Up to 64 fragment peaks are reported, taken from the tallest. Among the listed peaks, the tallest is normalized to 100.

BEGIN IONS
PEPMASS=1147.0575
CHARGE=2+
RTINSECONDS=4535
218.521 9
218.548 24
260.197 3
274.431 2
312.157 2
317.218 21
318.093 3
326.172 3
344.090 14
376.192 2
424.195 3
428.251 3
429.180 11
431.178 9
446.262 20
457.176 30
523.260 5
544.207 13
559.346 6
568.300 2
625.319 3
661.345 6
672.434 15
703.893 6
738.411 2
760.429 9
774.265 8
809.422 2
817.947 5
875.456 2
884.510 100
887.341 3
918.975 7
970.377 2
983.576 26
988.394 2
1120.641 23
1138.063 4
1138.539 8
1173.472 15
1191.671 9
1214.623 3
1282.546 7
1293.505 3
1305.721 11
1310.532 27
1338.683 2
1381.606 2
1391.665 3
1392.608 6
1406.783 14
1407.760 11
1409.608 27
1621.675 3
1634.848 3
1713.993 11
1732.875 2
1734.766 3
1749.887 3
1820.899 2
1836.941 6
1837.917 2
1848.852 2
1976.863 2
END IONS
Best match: C[Pyro-carbamidomethyl]AEISDDITNAHVPDLIEGLK
Conf.: medium, 70%
Precursor neutral mass: 2292.100 Da
Explained peaks: 260.197 [y2]; 312.157 [VPD internal]; 317.218 [y3]; 318.093 [SDD internal]; 326.172 [PDL internal]; 344.090 [b3]; 424.195 [TNAH internal]; 428.251 [y4-H2O]; 429.180 [a4]; 431.178 [ISDD internal]; 446.262 [y4]; 457.176 [b4]; 544.207 [b5]; 559.346 [y5]; 568.300 [PDLIE internal]; 625.319 [PDLIEG internal]; 672.434 [y6]; 703.893 [y13^2]; 760.429 [y14^2]; 774.265 [b7]; 809.422 [y15-NH3^2]; 817.947 [y15^2]; 875.456 [y16^2]; 884.510 [y8]; 887.341 [b8]; 918.975 [y17^2]; 970.377 [b9-H2O]; 983.576 [y9]; 988.394 [b9]; 1120.641 [y10]; 1138.063 [parent-H2O^2]; 1138.539 [parent-NH3^2]; 1173.472 [b11]; 1191.671 [y11]; 1282.546 [a12]; 1293.505 [b12-NH3]; 1305.721 [y12]; 1310.532 [b12]; 1381.606 [a13]; 1406.783 [y13]; 1409.608 [b13]; 1621.675 [b15]; 1634.848 [y15]; 1732.875 [y16-NH3]; 1734.766 [b16]; 1749.887 [y16]; 1836.941 [y17]; 1976.863 [b18]

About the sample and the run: The sample was sourced from Drosophila melanogaster. Experimental condition: material: flight muscle. The proteins underwent trypsin digestion. Spectra were recorded on Q Exactive HF using HCD fragmentation.